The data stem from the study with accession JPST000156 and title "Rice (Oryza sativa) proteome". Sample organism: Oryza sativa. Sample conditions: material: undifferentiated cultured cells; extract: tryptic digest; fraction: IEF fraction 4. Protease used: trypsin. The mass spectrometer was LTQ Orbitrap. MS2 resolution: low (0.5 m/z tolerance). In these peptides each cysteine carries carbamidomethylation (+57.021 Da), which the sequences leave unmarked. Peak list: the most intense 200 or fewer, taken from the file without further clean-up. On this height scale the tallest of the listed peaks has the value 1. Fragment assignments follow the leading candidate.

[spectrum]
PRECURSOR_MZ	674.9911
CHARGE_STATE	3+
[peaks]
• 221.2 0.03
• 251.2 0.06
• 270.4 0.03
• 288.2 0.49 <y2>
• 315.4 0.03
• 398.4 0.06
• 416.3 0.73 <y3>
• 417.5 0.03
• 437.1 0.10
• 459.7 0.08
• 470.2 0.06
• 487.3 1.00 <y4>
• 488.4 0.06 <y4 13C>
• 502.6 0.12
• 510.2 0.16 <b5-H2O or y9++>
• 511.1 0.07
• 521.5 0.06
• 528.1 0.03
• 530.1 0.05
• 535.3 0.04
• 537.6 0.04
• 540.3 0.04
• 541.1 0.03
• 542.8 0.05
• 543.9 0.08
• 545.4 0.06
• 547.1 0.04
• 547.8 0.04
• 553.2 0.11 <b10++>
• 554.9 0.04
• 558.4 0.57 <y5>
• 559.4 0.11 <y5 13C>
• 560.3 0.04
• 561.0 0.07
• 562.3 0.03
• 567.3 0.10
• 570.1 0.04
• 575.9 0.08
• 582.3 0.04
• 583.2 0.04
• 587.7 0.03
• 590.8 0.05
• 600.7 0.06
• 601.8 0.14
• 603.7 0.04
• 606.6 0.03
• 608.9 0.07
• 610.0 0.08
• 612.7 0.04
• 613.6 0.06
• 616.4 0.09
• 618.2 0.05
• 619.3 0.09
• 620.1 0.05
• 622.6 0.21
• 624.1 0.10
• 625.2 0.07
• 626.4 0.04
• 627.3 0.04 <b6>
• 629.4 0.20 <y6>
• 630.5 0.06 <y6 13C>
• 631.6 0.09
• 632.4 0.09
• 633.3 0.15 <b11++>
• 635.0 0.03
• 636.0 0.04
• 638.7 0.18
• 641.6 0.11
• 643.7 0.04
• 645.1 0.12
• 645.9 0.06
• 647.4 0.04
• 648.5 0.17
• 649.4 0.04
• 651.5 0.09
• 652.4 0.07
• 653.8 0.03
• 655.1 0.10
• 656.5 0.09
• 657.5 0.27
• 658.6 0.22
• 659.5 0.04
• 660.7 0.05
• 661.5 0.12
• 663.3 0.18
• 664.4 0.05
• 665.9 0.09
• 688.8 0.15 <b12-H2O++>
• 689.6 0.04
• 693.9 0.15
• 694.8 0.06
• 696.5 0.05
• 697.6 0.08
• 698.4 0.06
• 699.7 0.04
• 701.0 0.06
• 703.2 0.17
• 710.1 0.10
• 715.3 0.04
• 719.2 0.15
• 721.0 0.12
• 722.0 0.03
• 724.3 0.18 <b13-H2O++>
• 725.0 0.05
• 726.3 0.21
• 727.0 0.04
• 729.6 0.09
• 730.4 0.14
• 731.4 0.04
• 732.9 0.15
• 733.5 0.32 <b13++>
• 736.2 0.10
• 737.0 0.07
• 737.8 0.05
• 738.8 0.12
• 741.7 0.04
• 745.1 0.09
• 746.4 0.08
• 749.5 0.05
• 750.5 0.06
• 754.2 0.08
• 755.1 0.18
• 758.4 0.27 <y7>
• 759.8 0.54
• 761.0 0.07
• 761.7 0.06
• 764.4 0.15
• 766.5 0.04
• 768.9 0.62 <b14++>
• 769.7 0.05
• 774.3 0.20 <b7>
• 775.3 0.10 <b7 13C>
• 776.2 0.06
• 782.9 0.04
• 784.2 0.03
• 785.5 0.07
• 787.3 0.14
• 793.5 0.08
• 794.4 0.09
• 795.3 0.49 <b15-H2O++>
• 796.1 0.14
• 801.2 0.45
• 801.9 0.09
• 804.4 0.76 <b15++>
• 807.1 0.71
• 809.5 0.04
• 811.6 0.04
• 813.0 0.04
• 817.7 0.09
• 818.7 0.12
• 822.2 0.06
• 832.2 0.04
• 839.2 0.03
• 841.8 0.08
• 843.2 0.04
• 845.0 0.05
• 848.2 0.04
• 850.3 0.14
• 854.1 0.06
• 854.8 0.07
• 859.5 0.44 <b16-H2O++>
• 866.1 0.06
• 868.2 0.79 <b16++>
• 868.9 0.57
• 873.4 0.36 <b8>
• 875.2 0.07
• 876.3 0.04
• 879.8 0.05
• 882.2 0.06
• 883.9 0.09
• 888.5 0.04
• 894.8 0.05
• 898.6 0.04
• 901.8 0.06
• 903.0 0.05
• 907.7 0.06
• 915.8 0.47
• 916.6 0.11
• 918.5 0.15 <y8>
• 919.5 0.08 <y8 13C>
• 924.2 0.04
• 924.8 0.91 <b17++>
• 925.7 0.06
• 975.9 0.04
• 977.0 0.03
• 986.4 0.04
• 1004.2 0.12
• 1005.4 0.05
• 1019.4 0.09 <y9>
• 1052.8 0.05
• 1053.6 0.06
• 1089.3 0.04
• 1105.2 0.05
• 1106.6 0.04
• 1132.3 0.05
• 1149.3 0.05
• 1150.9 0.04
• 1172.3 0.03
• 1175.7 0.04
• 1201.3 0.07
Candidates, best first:
- THAMSVFVMTCEAAAQLR [very strong, 99%]
Modified residues: only the fixed ones; Elemental formula: C85H139N25O26S3; Calculated monoisotopic mass: 2021.9485 Da; Precursor mass error: +1.5 ppm; Observed mass: 2021.951 Da